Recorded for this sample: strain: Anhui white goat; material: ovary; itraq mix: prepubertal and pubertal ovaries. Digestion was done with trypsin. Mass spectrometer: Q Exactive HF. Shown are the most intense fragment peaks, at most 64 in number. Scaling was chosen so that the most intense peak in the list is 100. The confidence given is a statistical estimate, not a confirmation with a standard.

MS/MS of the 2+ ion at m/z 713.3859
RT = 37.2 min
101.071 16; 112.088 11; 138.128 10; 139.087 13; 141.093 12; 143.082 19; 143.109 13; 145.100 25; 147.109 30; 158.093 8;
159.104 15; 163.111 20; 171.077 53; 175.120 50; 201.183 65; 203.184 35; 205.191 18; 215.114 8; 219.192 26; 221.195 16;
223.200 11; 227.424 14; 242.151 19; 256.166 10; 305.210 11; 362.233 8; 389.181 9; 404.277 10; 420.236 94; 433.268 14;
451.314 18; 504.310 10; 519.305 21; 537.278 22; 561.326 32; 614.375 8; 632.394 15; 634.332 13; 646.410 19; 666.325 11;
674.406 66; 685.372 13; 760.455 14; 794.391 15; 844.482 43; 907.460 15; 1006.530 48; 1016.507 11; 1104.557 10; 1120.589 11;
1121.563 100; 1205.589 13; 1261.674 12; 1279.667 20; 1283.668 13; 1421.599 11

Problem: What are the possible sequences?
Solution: (+304.21)-DVLQEGTFGR
Match confidence: 0.99

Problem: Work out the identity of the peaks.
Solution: 101.07: Imm-Q, 112.09: Imm-R-NH3, 158.09: y1-NH3+, 175.12: y1+, 215.11: y2-NH3+, 389.18: y7-NH3++, 420.24: b1+, 519.31: b2+, 537.28: y5+, 614.38: b3-H2O+, 632.39: b3+, 666.33: y6+, 760.46: b4+, 794.39: y7+, 907.46: y8+, 1006.53: y9+

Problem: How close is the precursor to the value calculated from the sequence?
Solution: The expected m/z is 713.3856, making the error +0.4 ppm.